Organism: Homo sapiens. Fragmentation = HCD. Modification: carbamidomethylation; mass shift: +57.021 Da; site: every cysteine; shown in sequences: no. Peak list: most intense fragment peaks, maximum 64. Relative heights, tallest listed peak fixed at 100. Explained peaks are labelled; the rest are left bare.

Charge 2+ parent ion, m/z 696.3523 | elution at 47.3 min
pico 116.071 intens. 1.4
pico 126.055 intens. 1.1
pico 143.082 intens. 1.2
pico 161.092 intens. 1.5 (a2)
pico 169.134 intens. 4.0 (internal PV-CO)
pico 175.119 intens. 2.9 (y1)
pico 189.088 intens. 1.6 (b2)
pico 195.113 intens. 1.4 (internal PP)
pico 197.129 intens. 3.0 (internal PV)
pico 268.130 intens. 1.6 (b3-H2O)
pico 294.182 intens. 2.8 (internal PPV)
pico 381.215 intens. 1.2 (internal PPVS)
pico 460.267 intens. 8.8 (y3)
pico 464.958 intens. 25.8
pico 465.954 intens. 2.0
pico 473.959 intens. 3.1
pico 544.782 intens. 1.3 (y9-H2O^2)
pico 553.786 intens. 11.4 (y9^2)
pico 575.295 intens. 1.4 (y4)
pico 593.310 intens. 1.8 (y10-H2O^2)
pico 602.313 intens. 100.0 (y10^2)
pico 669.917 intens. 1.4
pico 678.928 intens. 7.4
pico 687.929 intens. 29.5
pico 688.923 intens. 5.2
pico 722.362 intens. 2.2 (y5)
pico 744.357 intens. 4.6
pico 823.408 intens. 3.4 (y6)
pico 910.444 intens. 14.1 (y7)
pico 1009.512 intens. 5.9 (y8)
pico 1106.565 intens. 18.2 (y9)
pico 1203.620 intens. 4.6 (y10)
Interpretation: STPPVSTFDWVR
Confidence in the match: confident
Runners-up: nothing close
Theoretical neutral mass: 1390.6881 Da
Precursor error: +1.4 ppm
Intensity explained: 70%
Bonds covered: 9 of 11
Protein's organism: Homo sapiens
Measured neutral mass: 1390.690 Da
Residues the ladder does not order: S1-T2, W10-V11